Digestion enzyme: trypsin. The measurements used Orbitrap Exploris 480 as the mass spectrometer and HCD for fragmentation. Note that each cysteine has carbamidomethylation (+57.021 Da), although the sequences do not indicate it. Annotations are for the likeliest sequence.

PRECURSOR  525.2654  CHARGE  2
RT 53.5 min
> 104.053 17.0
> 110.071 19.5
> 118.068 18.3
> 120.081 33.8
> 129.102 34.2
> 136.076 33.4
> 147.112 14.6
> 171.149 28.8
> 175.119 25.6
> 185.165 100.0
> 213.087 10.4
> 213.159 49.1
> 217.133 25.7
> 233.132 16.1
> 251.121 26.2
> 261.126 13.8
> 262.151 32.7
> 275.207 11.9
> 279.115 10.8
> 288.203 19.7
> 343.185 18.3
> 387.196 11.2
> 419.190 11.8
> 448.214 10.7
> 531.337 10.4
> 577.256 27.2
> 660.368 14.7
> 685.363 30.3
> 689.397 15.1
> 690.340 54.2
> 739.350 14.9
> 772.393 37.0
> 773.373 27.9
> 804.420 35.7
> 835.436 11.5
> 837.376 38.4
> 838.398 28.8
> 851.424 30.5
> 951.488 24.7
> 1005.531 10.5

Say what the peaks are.
175.119 is y1 +R; 262.151 is y2 +S; 448.214 is y4 +AD; 577.256 is y5 +E; 690.340 is y6 +L; 837.376 is y7 +M[+15.9949]; 419.190 is y7^2; 213.159 is b2 +VL; 773.373 is y7-CH4SO; 185.165 is a2; 104.053 is M immonium

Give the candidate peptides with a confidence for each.
VLM[+15.9949]LEADSR
Reliability: 0.99

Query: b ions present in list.
b2.

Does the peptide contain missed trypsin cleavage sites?
Count: 0.

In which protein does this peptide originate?
DNA-directed RNA polymerase subunit alpha (rpoA, Q8A4A2, Bacteroides thetaiotaomicron), residues 12 to 20; the same sequence is also encoded elsewhere (other genes: 2).

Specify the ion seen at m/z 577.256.
Ion: y5. m/z: 577.256. Corresponds to the last 5 residues (EADSR), charge 1+.